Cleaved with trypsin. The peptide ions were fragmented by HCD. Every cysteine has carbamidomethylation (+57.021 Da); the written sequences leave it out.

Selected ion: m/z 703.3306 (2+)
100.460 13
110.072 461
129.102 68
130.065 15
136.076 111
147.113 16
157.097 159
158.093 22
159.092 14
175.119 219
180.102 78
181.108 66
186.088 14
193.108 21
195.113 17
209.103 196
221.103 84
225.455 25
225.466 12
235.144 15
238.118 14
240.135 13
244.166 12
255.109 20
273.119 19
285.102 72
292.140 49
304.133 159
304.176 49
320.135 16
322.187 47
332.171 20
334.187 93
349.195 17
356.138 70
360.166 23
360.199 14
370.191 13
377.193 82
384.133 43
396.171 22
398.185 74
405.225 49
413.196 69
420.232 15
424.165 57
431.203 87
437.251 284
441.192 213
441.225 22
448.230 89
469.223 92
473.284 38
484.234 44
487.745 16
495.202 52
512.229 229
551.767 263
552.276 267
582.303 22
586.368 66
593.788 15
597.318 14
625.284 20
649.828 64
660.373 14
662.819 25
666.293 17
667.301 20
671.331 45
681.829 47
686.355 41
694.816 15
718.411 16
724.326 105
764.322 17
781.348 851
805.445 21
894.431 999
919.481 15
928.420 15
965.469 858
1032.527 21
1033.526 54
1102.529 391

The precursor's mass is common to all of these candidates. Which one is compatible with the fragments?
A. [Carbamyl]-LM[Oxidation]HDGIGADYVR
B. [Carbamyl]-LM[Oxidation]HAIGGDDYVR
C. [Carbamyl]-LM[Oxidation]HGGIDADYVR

Option B, [Carbamyl]-LM[Oxidation]HAIGGDDYVR.

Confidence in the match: strong
What each peak is: 110.07 [imm(H)] | 129.10 [a1] | 136.08 [imm(Y)] | 157.10 [b1] | 158.09 [y1-NH3] | 175.12 [y1] | 181.11 [internal-HA-CO] | 209.10 [internal-HA] | 240.14 [b2-CH4SO] | 285.10 [internal-M[Oxidation]H] | 304.13 [b2] | 322.19 [internal-HAI] | 356.14 [internal-M[Oxidation]HA] | 377.19 [b3-CH4SO] | 413.20 [a3] | 437.25 [y3] | 441.19 [b3] | 448.23 [b4-CH4SO] | 469.22 [internal-M[Oxidation]HAI] | 484.23 [a4] | 512.23 [b4] | 551.77 [y10^2] | 552.28 [y4] | 625.28 [y11^2] | 667.30 [y5] | 671.33 [parent-CH4SO^2] | 694.82 [parent-NH3^2] | 724.33 [y6] | 764.32 [y7-NH3] | 781.35 [y7] | 894.43 [y8] | 965.47 [y9] | 1102.53 [y10]